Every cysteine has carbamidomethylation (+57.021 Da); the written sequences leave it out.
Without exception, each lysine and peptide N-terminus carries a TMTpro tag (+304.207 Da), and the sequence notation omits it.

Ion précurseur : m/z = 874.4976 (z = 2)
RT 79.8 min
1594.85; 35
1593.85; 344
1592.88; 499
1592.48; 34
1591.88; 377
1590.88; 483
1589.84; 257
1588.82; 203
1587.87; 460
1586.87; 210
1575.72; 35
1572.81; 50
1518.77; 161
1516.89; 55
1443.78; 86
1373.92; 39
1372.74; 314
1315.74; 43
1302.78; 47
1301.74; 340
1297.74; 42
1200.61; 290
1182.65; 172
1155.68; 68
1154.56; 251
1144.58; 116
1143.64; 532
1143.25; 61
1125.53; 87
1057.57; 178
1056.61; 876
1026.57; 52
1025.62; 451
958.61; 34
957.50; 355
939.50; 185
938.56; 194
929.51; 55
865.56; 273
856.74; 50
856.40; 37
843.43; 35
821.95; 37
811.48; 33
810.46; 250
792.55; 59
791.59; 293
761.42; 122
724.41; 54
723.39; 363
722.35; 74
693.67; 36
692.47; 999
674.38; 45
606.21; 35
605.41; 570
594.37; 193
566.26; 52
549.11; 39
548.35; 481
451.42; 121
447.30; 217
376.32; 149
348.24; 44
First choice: AAFESFVSGPK, 0.99
Molecular formula: C69[13C]14H128N14[15N]4O22; Mass error: +0.3 ppm; Bond coverage: 10 of 10; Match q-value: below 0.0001; Protein: Large ribosomal subunit protein uL4 (rplD, A0A291QEB1); Location: 198-208; Measured neutral mass: 1746.981 Da
Annotation: 692.47 [y4]; 1056.61 [b7]; 605.41 [y3]; 1143.64 [b8]; 548.35 [y2]; 1025.62 [y7]; 723.39 [b4]; 957.50 [b6]; 1301.74 [y9]; 1372.74 [y10]; 791.59 [y5]; 1200.61 [b9]; 865.56 [precursor-H2O++]; 1154.56 [y8]; 810.46 [b5]; 447.30 [b2]; 938.56 [y6]; 594.37 [b3]; 1057.57 [b7 isotope]; 1182.65 [b9-H2O]; 376.32 [b1]; 451.42 [y1]; 1144.58 [b8 isotope]; 1125.53 [b8-H2O]; 1155.68 [y8 isotope]; 929.51 [a6]; 724.41 [b4 isotope]; 1026.57 [y7 isotope]; 566.26 [a3]; 1302.78 [y9 isotope]; 674.38 [y4-H2O]; 348.24 [a1]; 1297.74 [b10]; 1373.92 [y10 isotope]; 693.67 [y4 isotope]; 606.21 [y3 isotope]; 958.61 [b6 isotope]; 811.48 [b5 isotope]

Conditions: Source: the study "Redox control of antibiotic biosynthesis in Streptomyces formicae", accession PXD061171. The sample under study is from Streptomyces formicae. Experimental condition: material: whole-cell biomass; medium: SFM agar; time: 5 days growth. The protein sample was treated with trypsin for digestion. Fragmentation: CID; instrument: Orbitrap Eclipse. The fragment scans are low resolution (about ±0.5 m/z).